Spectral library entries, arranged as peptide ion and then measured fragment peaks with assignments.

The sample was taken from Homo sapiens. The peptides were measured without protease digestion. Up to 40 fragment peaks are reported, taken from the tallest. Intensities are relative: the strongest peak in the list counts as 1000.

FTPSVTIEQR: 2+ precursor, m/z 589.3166
(120.079,62)[immonium F] (121.101,35) (127.881,25) (129.102,51) (131.086,29) (136.076,85)
(157.098,34)[int. PS-CO] (159.092,30) (176.107,68) (184.175,28) (185.093,79)[int. PS] (186.125,46)
(188.733,28) (214.118,27) (221.129,102)[a2] (227.332,34) (234.145,29) (266.149,55)
(287.377,29) (303.178,53)[y2] (375.658,49) (460.973,91) (502.987,58) (504.986,38)
(511.964,35) (524.996,37) (545.307,58)[y4] (646.353,236)[y5] (734.405,62) (735.370,43)
(736.383,47) (736.500,39) (736.955,40) (745.419,155)[y6] (832.454,259)[y7] (929.511,1000)[y8]
(1148.915,53) (1149.170,56) (1150.856,67) (1175.715,202)
Match confidence: 99%

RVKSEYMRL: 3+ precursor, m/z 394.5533
(129.102,89) (136.076,104)[immonium Y] (212.144,38) (227.150,81)[b4-H2O++] (228.181,69)[a2] (236.156,62)[b4++]
(256.177,86)[b2] (273.203,66) (284.035,272) (288.204,48)[y2] (294.020,66) (306.160,38)
(310.045,57) (312.032,384) (321.024,176) (322.027,693) (330.043,145) (335.047,174)
(340.036,69) (353.060,118) (354.059,78) (377.262,134) (384.272,160)[b3] (419.243,205)[y3]
(448.989,72) (469.224,90) (582.307,472)[y4] (600.352,69)[b5] (693.340,42)[y5-H2O] (711.355,126)[y5]
(735.416,124) (751.511,48) (787.689,54) (798.380,90)[y6] (1050.549,78)[b8] (1068.561,744)
(1149.836,42) (1150.783,37) (1163.635,161) (1181.645,1000)[precursor]
Match confidence: 99%

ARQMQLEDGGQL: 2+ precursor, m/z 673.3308
(131.086,84) (173.056,64)[int. DG] (186.088,147)[int. GQ] (230.078,70)[int. DGG] (242.150,176)[y2-H2O] (243.109,117)[int. GGQ]
(243.134,291)[y2-NH3] (247.103,75) (260.160,74)[y2] (263.195,64) (276.014,66) (300.155,140)[y3-NH3]
(341.108,68) (356.203,62)[b3] (357.177,60)[y4-NH3] (358.133,132)[int. DGGQ] (455.281,88) (487.243,184)[b4]
(519.981,78) (521.994,191) (543.756,61)[b10++] (556.000,112) (600.263,69)[y6-H2O] (615.302,597)[b5]
(664.322,61)[precursor-H2O++] (700.397,198)[a6] (728.387,544)[b6] (829.436,120)[a7] (857.431,1000)[b7] (972.454,636)[b8]
(1029.481,370)[b9] (1040.955,146) (1058.513,65) (1086.501,669)[b10] (1086.985,70) (1096.968,89)
(1112.995,211) (1186.562,87)[a11] (1196.541,73)[b11-H2O] (1214.560,384)[b11]
Match confidence: 99%